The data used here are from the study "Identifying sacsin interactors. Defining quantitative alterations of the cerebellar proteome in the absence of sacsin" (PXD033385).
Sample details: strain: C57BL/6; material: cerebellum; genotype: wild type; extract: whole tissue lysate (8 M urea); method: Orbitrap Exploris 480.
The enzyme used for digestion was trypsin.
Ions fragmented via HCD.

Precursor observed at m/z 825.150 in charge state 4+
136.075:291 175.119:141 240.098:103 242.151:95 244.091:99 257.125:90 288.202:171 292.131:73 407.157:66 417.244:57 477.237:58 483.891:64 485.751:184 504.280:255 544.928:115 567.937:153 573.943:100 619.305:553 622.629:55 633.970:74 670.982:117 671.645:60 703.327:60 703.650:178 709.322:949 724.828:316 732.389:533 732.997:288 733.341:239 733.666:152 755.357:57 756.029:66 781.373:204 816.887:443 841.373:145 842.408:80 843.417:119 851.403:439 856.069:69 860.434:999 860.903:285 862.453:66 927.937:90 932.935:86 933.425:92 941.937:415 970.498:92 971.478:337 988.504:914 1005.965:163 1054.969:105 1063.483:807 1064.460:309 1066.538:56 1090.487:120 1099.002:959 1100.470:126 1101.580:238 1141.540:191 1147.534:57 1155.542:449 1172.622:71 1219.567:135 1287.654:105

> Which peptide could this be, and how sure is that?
{"(-17.03)-QRSELEDRHQADIASYQDAIQQLDSELR": "99%"}

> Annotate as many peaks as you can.
175.119 -> y1, 288.202 -> y2, 417.244 -> y3, 504.280 -> y4, 619.305 -> y5, 732.389 -> y6, 860.434 -> y7, 988.504 -> y8, 1101.580 -> y9, 1172.622 -> y10, 1287.654 -> y11, 841.373 -> b7, 724.828 -> b12^2, 781.373 -> b13^2, 816.887 -> b14^2, 544.928 -> b14^3, 573.943 -> b15^3, 941.937 -> b16^2, 1005.965 -> b17^2, 670.982 -> b17^3, 1063.483 -> b18^2, 709.322 -> b18^3, 1099.002 -> b19^2, 732.997 -> b19^3, 1155.542 -> b20^2, 1219.567 -> b21^2, 856.069 -> b22^3, 843.417 -> y7-NH3, 970.498 -> y8-H2O, 971.478 -> y8-NH3, 485.751 -> y8-H2O^2, 851.403 -> b15-H2O^2, 932.935 -> b16-H2O^2, 933.425 -> b16-NH3^2, 1054.969 -> b18-NH3^2, 1090.487 -> b19-NH3^2, 242.151 -> int IQ, 244.091 -> int QD, 257.125 -> int QQ, 292.131 -> int YQ, 407.157 -> int YQD, 136.075 -> Y immonium

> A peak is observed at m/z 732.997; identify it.
The ion at m/z 732.997 is b19^3, corresponding to the first 19 residues (QRSELEDRHQADIASYQDA), charge 3+.